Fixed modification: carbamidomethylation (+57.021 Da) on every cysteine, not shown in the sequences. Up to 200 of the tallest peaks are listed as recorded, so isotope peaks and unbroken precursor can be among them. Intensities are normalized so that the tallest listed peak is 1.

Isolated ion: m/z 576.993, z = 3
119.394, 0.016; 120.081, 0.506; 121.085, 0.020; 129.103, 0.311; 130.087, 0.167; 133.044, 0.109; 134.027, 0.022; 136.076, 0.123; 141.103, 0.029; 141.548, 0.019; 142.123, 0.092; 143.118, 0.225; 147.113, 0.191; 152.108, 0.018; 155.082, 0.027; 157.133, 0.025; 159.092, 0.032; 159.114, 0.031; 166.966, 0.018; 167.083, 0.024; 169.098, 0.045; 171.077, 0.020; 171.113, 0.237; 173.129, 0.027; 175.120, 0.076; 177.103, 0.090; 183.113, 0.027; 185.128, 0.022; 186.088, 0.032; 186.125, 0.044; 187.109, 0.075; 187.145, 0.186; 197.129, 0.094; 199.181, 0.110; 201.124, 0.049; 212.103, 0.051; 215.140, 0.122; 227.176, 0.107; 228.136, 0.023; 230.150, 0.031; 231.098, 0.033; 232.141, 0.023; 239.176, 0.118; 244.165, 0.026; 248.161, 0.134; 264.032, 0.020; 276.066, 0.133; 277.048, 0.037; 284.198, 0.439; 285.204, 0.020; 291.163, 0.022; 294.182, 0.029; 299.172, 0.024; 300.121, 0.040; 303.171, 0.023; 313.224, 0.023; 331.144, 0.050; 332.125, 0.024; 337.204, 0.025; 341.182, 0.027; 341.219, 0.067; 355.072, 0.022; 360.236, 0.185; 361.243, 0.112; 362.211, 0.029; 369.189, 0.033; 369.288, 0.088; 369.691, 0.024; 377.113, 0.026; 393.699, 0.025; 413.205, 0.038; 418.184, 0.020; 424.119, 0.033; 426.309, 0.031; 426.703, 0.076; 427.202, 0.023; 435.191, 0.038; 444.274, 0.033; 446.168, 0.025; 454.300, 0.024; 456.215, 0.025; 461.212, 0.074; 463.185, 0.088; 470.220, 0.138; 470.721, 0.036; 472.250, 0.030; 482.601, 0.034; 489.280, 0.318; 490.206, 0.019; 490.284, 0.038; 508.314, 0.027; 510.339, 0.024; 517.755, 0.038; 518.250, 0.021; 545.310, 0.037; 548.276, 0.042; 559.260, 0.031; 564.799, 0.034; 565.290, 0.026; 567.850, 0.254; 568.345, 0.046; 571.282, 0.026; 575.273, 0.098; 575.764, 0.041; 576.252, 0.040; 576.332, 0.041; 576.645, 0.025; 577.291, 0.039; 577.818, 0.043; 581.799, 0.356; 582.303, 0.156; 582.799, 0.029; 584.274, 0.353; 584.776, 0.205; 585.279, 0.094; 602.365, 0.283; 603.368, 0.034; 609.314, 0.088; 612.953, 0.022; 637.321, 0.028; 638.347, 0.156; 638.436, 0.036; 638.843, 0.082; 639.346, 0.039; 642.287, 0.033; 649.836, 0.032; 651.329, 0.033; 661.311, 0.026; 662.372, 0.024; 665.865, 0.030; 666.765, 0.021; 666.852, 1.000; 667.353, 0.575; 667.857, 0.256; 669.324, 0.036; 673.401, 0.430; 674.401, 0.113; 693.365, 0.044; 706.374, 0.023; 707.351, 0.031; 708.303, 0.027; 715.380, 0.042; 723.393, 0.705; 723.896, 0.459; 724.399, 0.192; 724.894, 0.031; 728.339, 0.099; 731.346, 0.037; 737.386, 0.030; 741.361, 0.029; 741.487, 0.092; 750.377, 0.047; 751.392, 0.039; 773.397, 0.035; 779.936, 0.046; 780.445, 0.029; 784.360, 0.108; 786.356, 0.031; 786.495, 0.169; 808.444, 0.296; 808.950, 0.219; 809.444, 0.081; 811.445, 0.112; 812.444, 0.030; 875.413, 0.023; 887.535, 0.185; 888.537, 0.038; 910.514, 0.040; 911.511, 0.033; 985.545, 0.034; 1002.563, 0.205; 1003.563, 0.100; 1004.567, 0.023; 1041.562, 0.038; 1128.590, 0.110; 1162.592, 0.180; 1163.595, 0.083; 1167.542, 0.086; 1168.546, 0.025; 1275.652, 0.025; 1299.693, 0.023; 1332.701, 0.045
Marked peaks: 147.113: y1 +K, 360.236: y3 +GR, 489.280: y4 +E, 602.365: y5 +I, 673.401: y6 +A, 337.204: y6++, 887.535: y8 +TL, 444.274: y8++, 1002.563: y9 +N[Deamidated], 1162.592: y10 +C, 581.799: y10++, 638.347: y11++ +L, 1332.701: y12 +G, 666.852: y12++, 723.393: y13++ +L, 482.601: y13+++, 779.936: y14++ +I, 808.444: y15++ +G, 171.113: b2 +LG, 284.198: b3 +I, 454.300: b5 +LG, 129.103: y1-H2O, 130.087: y1-NH3, 285.204: y2-H2O, 472.250: y4-NH3, 985.545: y9-NH3, 143.118: a2, 426.309: a5, 157.133: internal LA-CO, 185.128: internal LA, 187.145: internal TL-CO, 197.129: internal TL-H2O, 199.181: internal IL-CO, 215.140: internal TL, 227.176: internal IL, 276.066: internal CN[Deamidated], 331.144: internal GLC, 341.219: internal GILG, 377.113: internal CN[Deamidated]T, 446.168: internal GLCN[Deamidated], 133.044: imm C(cam), 490.284: y4 M+1, 582.303: y10++ M+1, 582.799: y10++ M+2, 603.368: y5 M+1, 638.843: y11++ M+1, 639.346: y11++ M+2, 667.353: y12++ M+1, 667.857: y12++ M+2, 674.401: y6 M+1, 723.896: y13++ M+1, 724.399: y13++ M+2, 808.950: y15++ M+1, 888.537: y8 M+1, 1003.563: y9 M+1, 1004.567: y9 M+2, 1163.595: y10 M+1
Putative peptide: LGILGLCN[Deamidated]TLAIEGRK (99%)
Modified residues: deamidation on N8 | Theoretical neutral mass: 1727.9604 Da | Share of listed intensity explained: 59% | Cleavages seen: 13 of 15 | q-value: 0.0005 | Source protein: Peroxisomal multifunctional enzyme type 2 (Hsd17b4, P51660) | Observed mass: 1727.957 Da | Order not shown by the fragments: T9-L10, G14-R15

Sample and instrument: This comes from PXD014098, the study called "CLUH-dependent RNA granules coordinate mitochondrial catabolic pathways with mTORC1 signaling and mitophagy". The sample derives from Mus musculus. Experimental condition: material: primary hepatocytes; genotype: liver-specific Cluh knockout. Peptides were generated by digestion with trypsin. Instrument = Q Exactive; fragmentation = HCD.